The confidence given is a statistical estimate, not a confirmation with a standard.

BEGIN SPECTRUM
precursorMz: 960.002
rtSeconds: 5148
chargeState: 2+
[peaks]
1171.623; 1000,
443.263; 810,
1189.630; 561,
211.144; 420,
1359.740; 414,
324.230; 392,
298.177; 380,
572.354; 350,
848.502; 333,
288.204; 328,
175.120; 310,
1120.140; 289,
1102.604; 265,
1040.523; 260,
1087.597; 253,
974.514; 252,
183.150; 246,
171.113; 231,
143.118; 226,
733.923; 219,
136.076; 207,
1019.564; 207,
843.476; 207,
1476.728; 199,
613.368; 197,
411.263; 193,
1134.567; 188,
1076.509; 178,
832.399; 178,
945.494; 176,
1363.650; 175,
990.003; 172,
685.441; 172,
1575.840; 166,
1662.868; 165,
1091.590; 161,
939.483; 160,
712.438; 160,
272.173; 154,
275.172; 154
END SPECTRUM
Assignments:
* 275.17 = y3+
* 443.26 = y5+
* 613.37 = y7+
* 712.44 = y8+
* 843.48 = y9+
* 974.51 = y10+
* 1087.60 = y11+
* 832.40 = b7+
* 1076.51 = b9+
* 1363.65 = b12+
* 1476.73 = b13+
Likeliest peptide: SKAEC(pam)EILMMVGLPAAGK (confidence 35%)
Observed mass: 1917.989 Da

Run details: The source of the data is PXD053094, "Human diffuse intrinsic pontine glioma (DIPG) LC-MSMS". The sample was obtained from Homo sapiens. Experimental condition: material: anti-Flag immunoprecipitate from whole-cell lysate; extract: Flag affinity pull-down, SDS-PAGE gel bands. Peptides were generated by digestion with trypsin. Fragmentation was carried out by HCD, with Q Exactive HF as the instrument.